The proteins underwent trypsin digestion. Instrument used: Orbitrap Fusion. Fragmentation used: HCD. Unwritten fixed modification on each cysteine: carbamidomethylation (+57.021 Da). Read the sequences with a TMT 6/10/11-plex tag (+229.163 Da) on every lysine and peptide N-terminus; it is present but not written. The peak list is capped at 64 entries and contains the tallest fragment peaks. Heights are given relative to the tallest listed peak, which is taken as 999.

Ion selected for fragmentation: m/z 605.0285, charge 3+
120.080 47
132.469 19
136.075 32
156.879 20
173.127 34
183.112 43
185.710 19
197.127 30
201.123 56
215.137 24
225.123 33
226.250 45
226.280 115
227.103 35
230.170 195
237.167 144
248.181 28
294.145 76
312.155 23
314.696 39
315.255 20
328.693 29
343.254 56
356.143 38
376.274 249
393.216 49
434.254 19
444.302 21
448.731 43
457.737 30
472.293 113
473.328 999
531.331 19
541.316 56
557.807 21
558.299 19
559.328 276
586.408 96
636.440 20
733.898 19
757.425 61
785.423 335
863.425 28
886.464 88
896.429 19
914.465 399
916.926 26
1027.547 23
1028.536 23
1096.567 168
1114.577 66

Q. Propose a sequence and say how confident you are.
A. IESPEEISLLPK, probability 99%

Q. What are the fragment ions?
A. 173.127 = int IS-CO, 183.112 = int IS-H2O, 201.123 = int IS, 227.103 = int PE, 230.170 = whole tag, 237.167 = y2^2+, 315.255 = a1, 343.254 = b1, 356.143 = int PEE, 376.274 = y1, 444.302 = a2, 472.293 = b2, 473.328 = y2, 531.331 = a3, 541.316 = b3-H2O, 559.328 = b3, 586.408 = y3, 757.425 = a5, 785.423 = b5, 886.464 = a6, 914.465 = b6, 1027.547 = b7, 1096.567 = b8-H2O, 1114.577 = b8

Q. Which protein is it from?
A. 5-formyltetrahydrofolate cyclo-ligase (MTHFS, P49914), residues 95 to 106.

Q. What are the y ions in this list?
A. y1, y2 and y3.

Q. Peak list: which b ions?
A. b1, b2, b3, b5, b6, b7 and b8.

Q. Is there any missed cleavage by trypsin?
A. It has none.